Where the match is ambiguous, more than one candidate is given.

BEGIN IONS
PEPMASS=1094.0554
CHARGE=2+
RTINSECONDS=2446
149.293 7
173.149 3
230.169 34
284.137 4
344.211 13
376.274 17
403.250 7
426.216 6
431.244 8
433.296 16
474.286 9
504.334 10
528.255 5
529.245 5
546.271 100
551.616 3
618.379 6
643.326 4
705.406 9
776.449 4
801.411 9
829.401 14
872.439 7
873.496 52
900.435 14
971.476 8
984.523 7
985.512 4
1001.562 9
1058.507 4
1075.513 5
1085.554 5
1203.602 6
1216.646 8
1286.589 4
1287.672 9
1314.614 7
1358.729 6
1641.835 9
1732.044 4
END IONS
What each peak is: 376.274 = y1 | 433.296 = y2 | 504.334 = y3 | 618.379 = y4 | 705.406 = y5 | 776.449 = y6 | 873.496 = y7 | 1001.562 = y8 | 1216.646 = y10 | 1287.672 = y11 | 1358.729 = y12 | 1641.835 = y14 | 344.211 = b1 | 431.244 = b2 | 546.271 = b3 | 643.326 = b4 | 829.401 = b5 | 900.435 = b6 | 971.476 = b7 | 1058.507 = b8 | 1314.614 = b10 | 984.523 = y8-NH3 | 528.255 = b3-H2O | 529.245 = b3-NH3 | 403.250 = a2 | 801.411 = a5 | 872.439 = a6 | 1085.554 = p-NH3++ | 284.137 = int PW | 426.216 = int PWAA | 230.169 = whole tag
Potential peptides:
1. [+229.1629]-NSDPWAASQQPASNAGK[+229.1629], probability 0.90
Chemical formula: C88[13C]8H149N25[15N]2O31 | Backbone bonds with an ion: 16 of 16 | From protein: Epsin-2 (Epn2, Q8CHU3) | Species: Mus musculus | Residues whose order the peaks leave open: none

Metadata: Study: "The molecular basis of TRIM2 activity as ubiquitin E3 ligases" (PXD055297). Species in the dataset: Homo sapiens and Mus musculus. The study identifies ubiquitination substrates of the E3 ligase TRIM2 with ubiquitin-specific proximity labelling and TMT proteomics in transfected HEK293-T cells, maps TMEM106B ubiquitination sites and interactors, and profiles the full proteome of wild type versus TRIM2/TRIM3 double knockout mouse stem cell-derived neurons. Sample details: method: TMT isobaric labelling, high pH reversed-phase fractionation, nanoLC-MS/MS DDA; fraction: fraction 10. Enzyme: trypsin. Fragmented by HCD.